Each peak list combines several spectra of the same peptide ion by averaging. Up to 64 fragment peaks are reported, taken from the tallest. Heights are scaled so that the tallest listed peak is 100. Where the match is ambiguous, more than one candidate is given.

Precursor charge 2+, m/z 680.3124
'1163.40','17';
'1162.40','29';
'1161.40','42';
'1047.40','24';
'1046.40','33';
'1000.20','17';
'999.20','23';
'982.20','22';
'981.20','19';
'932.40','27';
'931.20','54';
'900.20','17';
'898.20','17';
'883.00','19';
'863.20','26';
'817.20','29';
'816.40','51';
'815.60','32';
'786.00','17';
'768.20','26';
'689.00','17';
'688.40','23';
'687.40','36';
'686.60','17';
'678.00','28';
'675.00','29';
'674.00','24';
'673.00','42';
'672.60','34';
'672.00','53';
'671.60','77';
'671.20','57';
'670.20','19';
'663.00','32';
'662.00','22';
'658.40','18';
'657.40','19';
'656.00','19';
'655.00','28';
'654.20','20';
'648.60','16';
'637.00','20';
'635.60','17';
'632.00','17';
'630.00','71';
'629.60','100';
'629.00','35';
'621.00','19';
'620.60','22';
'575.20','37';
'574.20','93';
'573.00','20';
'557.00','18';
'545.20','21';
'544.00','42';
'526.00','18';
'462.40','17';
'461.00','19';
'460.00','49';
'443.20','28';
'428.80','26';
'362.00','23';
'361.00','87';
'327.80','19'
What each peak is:
m/z 361.00: y2 +WR
m/z 460.00: y3 +V
m/z 574.20: y4 +N
m/z 687.40: y5 +L
m/z 816.40: y6 +E
m/z 931.20: y7 +D
m/z 1046.40: y8 +D
m/z 1161.40: y9 +D
m/z 629.60: y10++ +P
m/z 544.00: b5
m/z 786.00: b7 +EL
m/z 900.20: b8 +N
m/z 999.20: b9 +V
m/z 443.20: y3-NH3
m/z 670.20: y5-NH3
m/z 526.00: b5-H2O
m/z 655.00: b6-H2O
m/z 768.20: b7-H2O
m/z 981.20: b9-H2O
m/z 982.20: b9-NH3
m/z 671.60: precursor-H2O++
m/z 362.00: y2 iso1
m/z 461.00: y3 iso1
m/z 575.20: y4 iso1
m/z 1000.20: b9 iso1
m/z 1047.40: y8 iso1
m/z 1162.40: y9 iso1
Candidate peptides:
1. TPDDDELNVWR 99%
Intensity explained: 52%
Stretches of unproven order: W10-R11

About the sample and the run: Sample species: Danio rerio. Fragmentation mode: CID. Expect fragment mass errors of up to 0.5 m/z.